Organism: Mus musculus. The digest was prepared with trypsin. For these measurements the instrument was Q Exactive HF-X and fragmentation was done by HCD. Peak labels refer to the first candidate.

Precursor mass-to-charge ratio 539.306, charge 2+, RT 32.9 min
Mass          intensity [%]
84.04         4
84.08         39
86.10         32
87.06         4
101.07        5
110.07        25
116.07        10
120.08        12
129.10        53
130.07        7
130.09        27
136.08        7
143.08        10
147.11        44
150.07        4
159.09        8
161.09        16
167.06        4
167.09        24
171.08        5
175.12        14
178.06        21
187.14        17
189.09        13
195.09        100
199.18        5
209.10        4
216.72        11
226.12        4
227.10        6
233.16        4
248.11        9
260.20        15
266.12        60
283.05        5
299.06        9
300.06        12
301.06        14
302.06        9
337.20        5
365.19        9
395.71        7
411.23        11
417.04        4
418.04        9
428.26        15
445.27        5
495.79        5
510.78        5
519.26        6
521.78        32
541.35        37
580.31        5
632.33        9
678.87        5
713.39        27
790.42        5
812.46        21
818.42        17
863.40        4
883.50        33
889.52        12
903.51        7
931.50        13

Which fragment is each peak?
147.11: y1 +K, 260.20: y2 +L, 889.52: y7, 445.27: y7^2+, 495.79: y8^2+ +T, 189.09: b2 +ST, 519.26: b5 +SSR, 632.33: b6 +L, 818.42: b7 +W, 931.50: b8 +L, 129.10: y1-H2O, 130.09: y1-NH3, 541.35: y4-H2O, 171.08: b2-H2O, 161.09: a2, 790.42: a7, 903.51: a8, 84.08: immonium K-NH3, 86.10: immonium L/I, 159.09: immonium W

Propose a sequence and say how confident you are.
STSSRLWLK (confident, 99%)

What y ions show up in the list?
y1, y2, y7 and y8.